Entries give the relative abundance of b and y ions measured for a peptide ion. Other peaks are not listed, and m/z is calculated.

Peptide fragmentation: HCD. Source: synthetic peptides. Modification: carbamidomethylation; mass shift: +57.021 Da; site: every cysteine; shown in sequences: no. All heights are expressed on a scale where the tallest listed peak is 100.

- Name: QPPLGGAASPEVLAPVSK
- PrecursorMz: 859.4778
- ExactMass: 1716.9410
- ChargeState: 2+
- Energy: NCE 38
Product m/z        Relative intensity Annotation
147.113            40                 y1
226.119            21                 b2
234.145            76                 y2
323.171            5                  b3
333.213            9                  y3
430.266            100                y4
436.255            13                 b4
470.279            2                  y9++
493.277            7                  b5
501.303            23                 y5
550.298            11                 b6
614.387            7                  y6
621.336            10                 b7
692.373            6                  b8
713.456            4                  y7
779.405            10                 b9
876.457            6                  b10
939.551            8                  y9
1005.500           15                 b11
1026.583           3                  y10
1104.568           9                  b12
1282.700           5                  y14
//

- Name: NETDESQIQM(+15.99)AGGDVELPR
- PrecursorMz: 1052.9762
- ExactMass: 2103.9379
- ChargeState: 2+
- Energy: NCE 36
Product m/z        Relative intensity Annotation
175.119            28                 y1
244.093            65                 b2
272.172            100                y2
345.140            30                 b3
385.256            61                 y3
460.167            16                 b4
514.298            26                 y4
589.210            12                 b5
613.367            90                 y5
676.242            6                  b6
728.394            9                  y6
785.415            16                 y7
804.301            6                  b7
842.437            80                 y8
913.474            83                 y9
917.385            6                  b8
1060.509           18                 y10
1188.568           19                 y11
1301.652           11                 y12
//

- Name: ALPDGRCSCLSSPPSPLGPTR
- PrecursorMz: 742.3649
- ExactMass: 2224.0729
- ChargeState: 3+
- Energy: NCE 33
Product m/z        Relative intensity Annotation
175.119            5                  y1
185.128            12                 b2
272.166            1                  y5++
282.181            1                  b3
320.692            13                 y6++
364.208            3                  y7++
373.219            3                  y3
412.735            13                 y8++
430.241            12                 y4
461.261            100                y9++
509.216            3                  b9++
543.325            4                  y5
565.758            1                  b10++
610.331            1                  b6
640.378            26                 y6
727.410            15                 y7
824.462            72                 y8
886.433            1                  y16++
914.943            23                 y17++
921.515            62                 y9
972.457            5                  y18++
975.464            1                  b19++
1008.547           15                 y10
1017.424           4                  b9
1020.983           47                 y19++
1077.525           1                  y20++
1095.579           13                 y11
1130.508           2                  b10
1208.663           2                  y12
1217.540           3                  b11
1304.572           11                 b12
1455.726           1                  y14
1615.757           1                  y15
//

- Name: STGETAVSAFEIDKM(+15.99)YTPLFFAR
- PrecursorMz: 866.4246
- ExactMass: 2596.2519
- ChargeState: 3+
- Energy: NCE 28
Product m/z        Relative intensity Annotation
175.119            18                 y1
189.087            43                 b2
246.108            14                 b3
246.156            5                  y2
375.151            18                 b4
375.719            7                  y6++
393.224            13                 y3
476.199            5                  b5
540.293            9                  y4
547.236            13                 b6
645.339            8                  y10++
702.853            15                 y11++
750.430            96                 y6
759.395            7                  y12++
823.916            5                  y13++
851.477            34                 y7
897.450            25                 y14++
932.969            16                 y15++
976.485            100                y16++
1014.541           38                 y8
1026.019           67                 y17++
1061.537           71                 y18++
1112.061           84                 y19++
1161.576           24                 y9
1205.093           51                 y21++
1289.671           17                 y10
1404.698           15                 y11
//

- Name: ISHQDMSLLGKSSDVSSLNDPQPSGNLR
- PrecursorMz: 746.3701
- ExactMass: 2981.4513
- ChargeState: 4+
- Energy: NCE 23
Product m/z        Relative intensity Annotation
175.119            4                  y1
201.123            8                  b2
322.180            22                 y6++
434.735            69                 y8++
459.267            3                  y4
492.249            4                  y9++
546.299            6                  y5
605.812            2                  y11++
605.816            2                  b11++
643.352            100                y6
667.330            3                  b19+++
692.844            3                  y13++
692.848            3                  b13++
705.672            7                  b20+++
712.308            3                  b6
742.379            24                 y14++
750.362            8                  b14++
771.411            8                  y7
780.709            3                  b22+++
799.340            4                  b7
799.892            19                 y15++
799.896            19                 b15++
801.404            3                  y23+++
843.408            15                 y16++
843.412            15                 b16++
868.464            44                 y8
882.433            3                  y25+++
886.924            12                 y17++
886.928            12                 b17++
912.424            7                  b8
943.470            8                  b18++
979.482            2                  y19++
983.490            9                  y9
1000.491           8                  b19++
1025.508           10                 b9
1058.005           48                 b20++
1097.533           8                  y10
1170.560           6                  b22++
//

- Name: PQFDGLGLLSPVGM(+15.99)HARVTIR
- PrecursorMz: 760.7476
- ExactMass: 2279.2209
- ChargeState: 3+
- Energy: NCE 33
Product m/z        Relative intensity Annotation
175.119            22                 y1
226.119            100                b2
373.187            15                 b3
488.214            21                 b4
626.851            9                  y11++
658.320            5                  b6
670.367            19                 y12++
726.909            23                 y13++
783.451            10                 y14++
811.962            51                 y15++
828.425            5                  b8
868.504            5                  y16++
897.014            29                 y17++
954.528            20                 y18++
1028.062           44                 y19++
//